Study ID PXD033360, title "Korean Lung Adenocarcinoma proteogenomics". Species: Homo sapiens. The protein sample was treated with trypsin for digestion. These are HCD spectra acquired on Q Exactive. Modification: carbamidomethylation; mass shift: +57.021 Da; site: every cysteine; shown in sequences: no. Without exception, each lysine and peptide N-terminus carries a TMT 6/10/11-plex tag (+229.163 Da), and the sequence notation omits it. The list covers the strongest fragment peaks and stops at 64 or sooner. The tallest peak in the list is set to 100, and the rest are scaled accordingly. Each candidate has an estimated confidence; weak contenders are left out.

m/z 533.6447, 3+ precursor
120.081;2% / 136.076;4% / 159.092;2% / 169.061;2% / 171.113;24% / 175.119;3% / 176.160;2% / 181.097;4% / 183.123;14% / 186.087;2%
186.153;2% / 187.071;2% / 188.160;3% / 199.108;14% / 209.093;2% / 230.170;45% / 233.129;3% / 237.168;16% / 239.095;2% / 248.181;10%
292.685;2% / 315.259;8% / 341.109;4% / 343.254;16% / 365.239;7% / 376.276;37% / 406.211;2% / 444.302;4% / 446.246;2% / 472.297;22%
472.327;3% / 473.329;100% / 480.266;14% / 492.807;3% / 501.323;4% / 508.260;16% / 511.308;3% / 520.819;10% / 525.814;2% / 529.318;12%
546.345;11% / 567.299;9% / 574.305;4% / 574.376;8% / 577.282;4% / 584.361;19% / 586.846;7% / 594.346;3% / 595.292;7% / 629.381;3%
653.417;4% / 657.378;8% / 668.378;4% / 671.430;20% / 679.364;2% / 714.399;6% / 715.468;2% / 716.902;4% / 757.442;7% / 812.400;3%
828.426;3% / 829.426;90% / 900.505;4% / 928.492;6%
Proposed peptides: {"LEGQGDVPTPK": "99%"}
Modifications: only the fixed ones; Molecular formula: C65[13C]8H121N15[15N]2O22; Calculated monoisotopic mass: 1597.9081 Da; Explained intensity: 70%; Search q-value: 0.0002; Species: Homo sapiens; Precursor neutral mass: 1597.912 Da
Assignments:
120.081;2% = none / 136.076;4% = none / 159.092;2% = none / 169.061;2% = internal-EG-H2O / 171.113;24% = internal-PT-CO / 175.119;3% = none / 176.160;2% = none / 181.097;4% = internal-PT-H2O / 183.123;14% = none / 186.087;2% = internal-GQ
186.153;2% = none / 187.071;2% = internal-EG / 188.160;3% = none / 199.108;14% = internal-PT / 209.093;2% = none / 230.170;45% = intact tag / 233.129;3% = none / 237.168;16% = y2++ / 239.095;2% = none / 248.181;10% = none
292.685;2% = none / 315.259;8% = a1 / 341.109;4% = none / 343.254;16% = b1 / 365.239;7% = none / 376.276;37% = y1 / 406.211;2% = none / 444.302;4% = a2 / 446.246;2% = none / 472.297;22% = b2
472.327;3% = none / 473.329;100% = y2 / 480.266;14% = none / 492.807;3% = none / 501.323;4% = a3 / 508.260;16% = none / 511.308;3% = b3-H2O / 520.819;10% = none / 525.814;2% = none / 529.318;12% = b3
546.345;11% = none / 567.299;9% = none / 574.305;4% = none / 574.376;8% = y3 / 577.282;4% = none / 584.361;19% = none / 586.846;7% = none / 594.346;3% = none / 595.292;7% = none / 629.381;3% = a4
653.417;4% = y4-H2O / 657.378;8% = b4 / 668.378;4% = none / 671.430;20% = y4 / 679.364;2% = none / 714.399;6% = b5 / 715.468;2% = none / 716.902;4% = none / 757.442;7% = none / 812.400;3% = b6-NH3
828.426;3% = none / 829.426;90% = b6 / 900.505;4% = a7 / 928.492;6% = b7